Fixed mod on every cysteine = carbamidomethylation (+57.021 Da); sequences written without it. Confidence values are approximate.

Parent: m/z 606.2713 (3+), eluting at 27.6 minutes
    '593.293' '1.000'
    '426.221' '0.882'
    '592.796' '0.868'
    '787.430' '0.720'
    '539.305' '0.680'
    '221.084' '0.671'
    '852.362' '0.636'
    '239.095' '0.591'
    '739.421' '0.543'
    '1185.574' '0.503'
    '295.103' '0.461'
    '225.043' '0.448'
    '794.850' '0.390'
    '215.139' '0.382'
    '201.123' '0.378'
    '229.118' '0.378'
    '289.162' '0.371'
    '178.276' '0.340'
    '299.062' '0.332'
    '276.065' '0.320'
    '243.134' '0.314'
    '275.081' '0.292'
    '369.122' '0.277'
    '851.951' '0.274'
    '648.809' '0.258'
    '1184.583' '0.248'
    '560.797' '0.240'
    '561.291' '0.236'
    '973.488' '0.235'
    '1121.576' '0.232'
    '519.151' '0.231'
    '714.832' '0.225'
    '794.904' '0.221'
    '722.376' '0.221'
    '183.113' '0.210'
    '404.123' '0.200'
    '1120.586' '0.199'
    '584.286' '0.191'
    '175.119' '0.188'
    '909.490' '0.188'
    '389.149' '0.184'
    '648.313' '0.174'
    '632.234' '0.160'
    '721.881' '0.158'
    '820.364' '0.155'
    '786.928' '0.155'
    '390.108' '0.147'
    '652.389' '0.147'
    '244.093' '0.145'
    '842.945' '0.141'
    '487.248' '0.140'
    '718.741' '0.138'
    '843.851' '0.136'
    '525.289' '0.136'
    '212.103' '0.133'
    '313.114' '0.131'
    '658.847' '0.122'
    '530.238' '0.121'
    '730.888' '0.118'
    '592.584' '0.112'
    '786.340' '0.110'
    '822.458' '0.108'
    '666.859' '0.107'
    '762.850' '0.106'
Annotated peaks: y1 (175.119); a2 (201.123); b2 (229.118); internal NE (244.093); internal CN (275.081); internal DC (276.065); y2 (289.162); b3 (389.149); internal DCN (390.108); internal CNE (404.123); y3 (426.221); y8++ (487.248); internal DCNE (519.151); y4 (539.305); y10-CH4SO++ (561.291); y10-H2O++ (584.286); y10++ (593.293); b5 (632.234); y11-H2O++ (648.809); y5 (652.389); y12++ (714.832); y6 (739.421); y13-CH4SO++ (762.850); y13-NH3++ (786.340); y13++ (794.850); y14-CH4SO++ (820.364); y7-CH4SO (822.458); y14-NH3++ (843.851); y14++ (852.362); y8-CH4SO (909.490); y8 (973.488); y10-CH4SO (1121.576); y10 (1185.574)
Interpretation: IDCNEPN[Deamidated]SM[Oxidation]SLIHNR
Match confidence: 0.90
Close rivals: IDCN[Deamidated]EPNSM[Oxidation]SLIHNR (0.05)
The fragments leave the site open.
Modified residues: deamidation on N7 and oxidation on M9 | Theoretical neutral mass: 1815.7880 Da | Share of listed intensity explained: 54% | Bond coverage: 11 of 14 | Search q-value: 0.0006 | Protein: DNA replication licensing factor MCM4 (MCM4, P30665) | Protein positions: 374-388 | Order taken from the database: N4-E5, P6-N7, S8-M9

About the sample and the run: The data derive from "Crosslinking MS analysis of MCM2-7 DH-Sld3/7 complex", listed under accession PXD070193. Derived from Saccharomyces cerevisiae. The sample: run type: fraction series; material: purified MCM2-7 double hexamer-Sld3/Sld7 protein complex; treatment: BS3 crosslinking; dose: 5 mM BS3; extract: tryptic peptides, size exclusion enriched crosslinked peptides; fraction: SEC fraction 10. Peptides were produced with trypsin as the protease. MS instrument: Orbitrap Fusion Lumos.